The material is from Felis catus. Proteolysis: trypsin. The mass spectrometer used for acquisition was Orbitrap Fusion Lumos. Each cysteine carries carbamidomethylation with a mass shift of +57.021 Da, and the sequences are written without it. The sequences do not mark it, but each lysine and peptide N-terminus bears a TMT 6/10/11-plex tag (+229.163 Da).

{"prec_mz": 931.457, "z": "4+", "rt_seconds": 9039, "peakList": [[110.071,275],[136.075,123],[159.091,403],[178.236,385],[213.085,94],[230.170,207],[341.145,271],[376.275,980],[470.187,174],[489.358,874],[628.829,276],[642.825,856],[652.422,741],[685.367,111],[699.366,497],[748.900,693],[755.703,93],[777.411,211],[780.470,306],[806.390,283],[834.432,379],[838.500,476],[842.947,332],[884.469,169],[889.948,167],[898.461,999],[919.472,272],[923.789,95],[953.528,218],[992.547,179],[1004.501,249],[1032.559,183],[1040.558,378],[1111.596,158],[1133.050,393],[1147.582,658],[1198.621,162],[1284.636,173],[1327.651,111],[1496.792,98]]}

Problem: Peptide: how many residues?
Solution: 28 amino acid residues.

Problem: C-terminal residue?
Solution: K (lysine).

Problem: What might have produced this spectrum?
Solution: SCSLEIIDHIVGNQPDQEMESASDWYLK
Probability correct: 99%

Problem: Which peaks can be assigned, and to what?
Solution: 110.07 is immonium H; 136.08 is immonium Y; 159.09 is immonium W; 213.09 is int(PD); 230.17 is tag ion; 341.15 is int(QPD); 376.28 is y1; 470.19 is int(PDQE); 489.36 is y2; 642.83 is b9^2+; 652.42 is y3; 699.37 is b10^2+; 748.90 is b11^2+; 777.41 is b12^2+; 806.39 is b5; 834.43 is b13^2+; 838.50 is y4; 889.95 is b14-NH3^2+; 898.46 is b14^2+; 919.47 is b6; 953.53 is y5; 1004.50 is b16^2+; 1032.56 is b7; 1040.56 is y6; 1111.60 is y7; 1133.05 is b18^2+; 1147.58 is b8; 1198.62 is y8; 1284.64 is b9; 1496.79 is b11

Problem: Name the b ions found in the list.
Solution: b5, b6, b7, b8, b9, b10, b11, b12, b13, b14, b16 and b18.

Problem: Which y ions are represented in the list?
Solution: y1, y2, y3, y4, y5, y6, y7 and y8.